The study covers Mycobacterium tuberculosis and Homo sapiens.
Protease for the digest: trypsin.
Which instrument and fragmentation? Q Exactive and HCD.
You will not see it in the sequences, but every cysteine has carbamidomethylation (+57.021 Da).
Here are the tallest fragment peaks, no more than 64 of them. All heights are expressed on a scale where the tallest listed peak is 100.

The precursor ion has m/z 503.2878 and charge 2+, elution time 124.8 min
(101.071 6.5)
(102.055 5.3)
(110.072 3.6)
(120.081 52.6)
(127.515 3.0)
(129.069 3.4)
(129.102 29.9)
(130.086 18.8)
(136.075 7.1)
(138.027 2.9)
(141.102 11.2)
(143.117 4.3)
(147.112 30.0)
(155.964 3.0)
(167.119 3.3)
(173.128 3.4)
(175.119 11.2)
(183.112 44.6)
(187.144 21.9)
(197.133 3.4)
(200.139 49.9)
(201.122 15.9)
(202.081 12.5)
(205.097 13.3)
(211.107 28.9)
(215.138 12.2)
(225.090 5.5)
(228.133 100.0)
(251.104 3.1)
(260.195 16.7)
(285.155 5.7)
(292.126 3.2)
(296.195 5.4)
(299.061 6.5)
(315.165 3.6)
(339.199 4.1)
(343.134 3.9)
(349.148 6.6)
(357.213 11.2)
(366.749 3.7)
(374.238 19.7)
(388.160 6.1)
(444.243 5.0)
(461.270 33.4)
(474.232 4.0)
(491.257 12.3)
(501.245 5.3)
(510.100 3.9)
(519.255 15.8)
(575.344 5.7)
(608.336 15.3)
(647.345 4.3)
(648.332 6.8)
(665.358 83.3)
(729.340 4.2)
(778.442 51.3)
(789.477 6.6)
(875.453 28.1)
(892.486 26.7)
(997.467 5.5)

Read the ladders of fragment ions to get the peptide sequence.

The precursor at m/z 503.2878, charge 2+, has a neutral mass of 1004.561 Da.

y series, read from the C-terminus, beginning at water plus a proton (19.018):
y1 147.112: +128.094 = K
y2 260.195: +113.083 = L/I
y3 374.238: +114.043 = N
y4 461.270: +87.032 = S
y5 608.336: +147.066 = F
y6 665.358: +57.022 = G
y7 778.442: +113.084 = L/I
y8 892.486: +114.044 = N
From the end of the y ladder to the whole peptide (MH+): 113.08 = L/I

The peptide comes out as INLGFSNLK, calculated mass 1004.565 Da. The masses do not tell L from I, so that choice is not read from the ladders.

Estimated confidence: almost certain
Identified fragments: y1 147.11 | y2 260.20 | y3 374.24 | y4 461.27 | y5 608.34 | y6 665.36 | y7 778.44 | y8 892.49 | b2 228.13 | y1-H2O 129.10 | y1-NH3 130.09 | y3-NH3 357.21 | y4-NH3 444.24 | y6-H2O 647.35 | y6-NH3 648.33 | y8-NH3 875.45 | b2-NH3 211.11 | a2 200.14 | internal-SN 202.08 | internal-GF 205.10 | internal-NLG 285.16 | internal-GFS 292.13 | internal-SNL 315.17 | internal-FSN 349.15 | F immonium 120.08